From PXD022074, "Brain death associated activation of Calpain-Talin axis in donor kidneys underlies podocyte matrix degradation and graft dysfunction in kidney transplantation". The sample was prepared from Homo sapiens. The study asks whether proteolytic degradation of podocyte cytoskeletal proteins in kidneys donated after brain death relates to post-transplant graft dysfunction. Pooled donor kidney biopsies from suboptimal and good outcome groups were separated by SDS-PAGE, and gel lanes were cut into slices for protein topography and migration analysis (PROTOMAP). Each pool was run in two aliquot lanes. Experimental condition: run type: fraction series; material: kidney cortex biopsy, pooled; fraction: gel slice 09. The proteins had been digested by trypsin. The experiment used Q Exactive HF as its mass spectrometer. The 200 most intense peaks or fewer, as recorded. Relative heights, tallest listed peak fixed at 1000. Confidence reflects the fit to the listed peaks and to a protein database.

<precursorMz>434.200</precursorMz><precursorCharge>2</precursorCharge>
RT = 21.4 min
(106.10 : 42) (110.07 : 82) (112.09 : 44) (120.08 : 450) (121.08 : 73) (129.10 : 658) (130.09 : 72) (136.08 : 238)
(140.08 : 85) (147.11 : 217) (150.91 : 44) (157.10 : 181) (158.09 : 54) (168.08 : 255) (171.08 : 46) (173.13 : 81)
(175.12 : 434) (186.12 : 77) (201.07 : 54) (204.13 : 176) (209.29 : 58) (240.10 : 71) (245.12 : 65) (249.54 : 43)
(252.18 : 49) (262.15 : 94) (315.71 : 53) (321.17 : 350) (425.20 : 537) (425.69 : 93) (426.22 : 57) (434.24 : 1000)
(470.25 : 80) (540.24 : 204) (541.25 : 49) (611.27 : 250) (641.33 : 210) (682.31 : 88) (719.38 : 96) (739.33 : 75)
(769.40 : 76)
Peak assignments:
ion	m/z
imm R-NH3	112.09
imm Y	136.08
a2	158.09
b2-H2O	168.08
y1	175.12
b3-NH3	240.10
y2-NH3	245.12
y2	262.15
prec-NH3^2+	425.69
y4	540.24
y4 iso1	541.25
y5	611.27
y6	682.31
y7	739.33
Ranked matches:
1) QGAADYSR, very high
Formula: C35H54N12O14; Share of listed intensity explained: 29%; Protein: Methionine synthase reductase (MTRR, Q9UBK8); Protein positions: 408-415; Protein's organism: Homo sapiens; Neutral mass: 866.385 Da